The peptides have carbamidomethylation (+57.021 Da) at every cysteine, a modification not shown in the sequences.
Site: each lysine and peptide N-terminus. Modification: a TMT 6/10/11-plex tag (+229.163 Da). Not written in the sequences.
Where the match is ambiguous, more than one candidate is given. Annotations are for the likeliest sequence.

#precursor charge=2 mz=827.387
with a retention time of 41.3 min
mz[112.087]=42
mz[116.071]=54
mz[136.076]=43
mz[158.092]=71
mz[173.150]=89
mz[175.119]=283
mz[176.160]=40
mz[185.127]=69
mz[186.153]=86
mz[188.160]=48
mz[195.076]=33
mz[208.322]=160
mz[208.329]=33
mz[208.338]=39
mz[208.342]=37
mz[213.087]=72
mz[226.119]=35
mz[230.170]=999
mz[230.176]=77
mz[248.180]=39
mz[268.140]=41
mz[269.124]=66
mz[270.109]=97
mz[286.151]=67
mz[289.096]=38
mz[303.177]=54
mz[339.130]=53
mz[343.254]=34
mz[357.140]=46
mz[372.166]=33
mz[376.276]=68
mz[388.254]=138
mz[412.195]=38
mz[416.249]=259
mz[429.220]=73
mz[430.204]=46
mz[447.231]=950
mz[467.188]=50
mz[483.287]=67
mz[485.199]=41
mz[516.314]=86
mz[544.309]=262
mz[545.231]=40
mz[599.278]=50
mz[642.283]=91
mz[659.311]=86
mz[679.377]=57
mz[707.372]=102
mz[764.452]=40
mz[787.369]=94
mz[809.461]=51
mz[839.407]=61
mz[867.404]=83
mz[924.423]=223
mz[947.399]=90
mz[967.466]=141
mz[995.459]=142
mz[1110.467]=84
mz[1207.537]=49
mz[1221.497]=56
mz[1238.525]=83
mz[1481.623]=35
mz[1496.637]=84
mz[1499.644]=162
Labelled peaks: 175.119 (y(1)) | 303.177 (y(2)) | 447.231 (y(4)) | 659.311 (y(6)) | 787.369 (y(8)) | 947.399 (y(9)) | 1110.467 (y(10)) | 1238.525 (y(11)) | 416.249 (b(1)) | 544.309 (b(2)) | 707.372 (b(3)) | 867.404 (b(4)) | 924.423 (b(5)) | 995.459 (b(6)) | 1207.537 (b(8)) | 158.092 (y(1)-NH3) | 286.151 (y(2)-NH3) | 429.220 (y(4)-H2O) | 430.204 (y(4)-NH3) | 545.231 (y(5)-NH3) | 642.283 (y(6)-NH3) | 1221.497 (y(11)-NH3) | 388.254 (a(1)) | 516.314 (a(2)) | 679.377 (a(3)) | 839.407 (a(4)) | 967.466 (a(6)) | 213.087 (int PD) | 226.119 (int GAP) | 270.109 (int PDG) | 289.096 (int CGA) | 357.140 (int PDGS) | 485.199 (int PDGSQ) | 112.087 (imm. R-NH3) | 136.076 (imm. Y) | 230.170 (tag ion)
Potential peptides:
- WQYCGAPDGSQR (almost certain, 99%)
Mods: only the fixed ones
Molecular formula: C68[13C]4H105N20[15N]O22S
Share of listed intensity explained: 76%
Cleavages seen: 9 of 11
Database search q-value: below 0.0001
Source protein: DNA-directed RNA polymerase I subunit RPA49 (POLR1E, Q9GZS1)
Residues: 11-22
Protein's organism: Homo sapiens
Observed mass: 1652.759 Da
Order not shown by the fragments: P7-D8, G9-S10

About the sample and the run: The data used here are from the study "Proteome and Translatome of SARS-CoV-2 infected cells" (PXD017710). Derived from Homo sapiens. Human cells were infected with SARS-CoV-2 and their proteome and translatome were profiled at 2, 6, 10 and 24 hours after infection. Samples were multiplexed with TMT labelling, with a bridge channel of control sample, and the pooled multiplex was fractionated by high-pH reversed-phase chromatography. The peptides come from proteins digested with trypsin. Instrument and fragmentation method: Q Exactive HF, HCD.